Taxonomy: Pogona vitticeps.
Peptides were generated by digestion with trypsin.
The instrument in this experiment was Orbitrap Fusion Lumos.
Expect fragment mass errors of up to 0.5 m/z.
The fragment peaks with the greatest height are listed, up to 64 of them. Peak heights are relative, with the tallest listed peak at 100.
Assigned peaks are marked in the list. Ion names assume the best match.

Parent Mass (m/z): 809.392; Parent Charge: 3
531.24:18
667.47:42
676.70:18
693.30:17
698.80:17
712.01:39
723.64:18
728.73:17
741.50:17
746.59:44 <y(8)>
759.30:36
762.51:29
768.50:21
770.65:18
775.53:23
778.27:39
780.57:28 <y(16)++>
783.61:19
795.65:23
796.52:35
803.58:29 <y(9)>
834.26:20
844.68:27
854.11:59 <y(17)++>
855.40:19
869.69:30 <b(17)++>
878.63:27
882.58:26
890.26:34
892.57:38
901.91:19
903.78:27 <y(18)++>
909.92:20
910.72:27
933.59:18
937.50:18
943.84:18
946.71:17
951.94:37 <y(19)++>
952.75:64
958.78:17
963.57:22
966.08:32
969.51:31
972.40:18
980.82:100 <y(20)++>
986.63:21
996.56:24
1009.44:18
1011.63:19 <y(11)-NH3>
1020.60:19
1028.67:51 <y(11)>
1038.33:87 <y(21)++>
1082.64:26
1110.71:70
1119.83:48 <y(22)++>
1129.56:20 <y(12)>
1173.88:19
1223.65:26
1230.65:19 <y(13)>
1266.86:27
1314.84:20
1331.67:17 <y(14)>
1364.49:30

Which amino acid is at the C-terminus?
Arginine (R)

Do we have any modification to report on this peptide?
No, nothing to report.

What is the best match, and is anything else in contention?
GMYDGPVFDLTTTPKGGTPAGSTR
Confidence: secure, 99%

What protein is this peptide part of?
Dihydropyrimidinase-related protein 3 isoform X1 (DPYSL3, A0A6J0UNJ9), residues 598 to 621.